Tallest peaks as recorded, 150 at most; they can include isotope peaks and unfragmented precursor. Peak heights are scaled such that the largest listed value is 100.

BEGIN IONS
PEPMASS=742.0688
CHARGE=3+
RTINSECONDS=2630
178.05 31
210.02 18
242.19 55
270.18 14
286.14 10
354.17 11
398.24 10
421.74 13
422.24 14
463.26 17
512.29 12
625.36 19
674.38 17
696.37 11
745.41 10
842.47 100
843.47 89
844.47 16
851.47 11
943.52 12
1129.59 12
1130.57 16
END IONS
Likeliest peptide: (cam)-LVGANLGSVGAVDATPAANTQIK
Est. probability: 40%
Observed mass: 2223.185 Da
What each peak is: a2 at 242.19 | b2 at 270.18 | int(AVD) at 286.14 | int(PAAN) at 354.17 | b4 at 398.24 | y8 2+ at 421.74 | y8 2+ M+1 at 422.24 | y9-H2O 2+ at 463.26 | b5 at 512.29 | b6 at 625.36 | y6 at 674.38 | y7 at 745.41 | y8 at 842.47 | y8 M+1 at 843.47 | y8 M+2 at 844.47 | b9-NH3 at 851.47 | y9 at 943.52 | y11 at 1129.59

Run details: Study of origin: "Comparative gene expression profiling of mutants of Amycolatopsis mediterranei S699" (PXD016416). The sample analysed here came from Amycolatopsis mediterranei S699. Experimental condition: material: cells. Digestion protease: trypsin. Spectrometer: Q Exactive.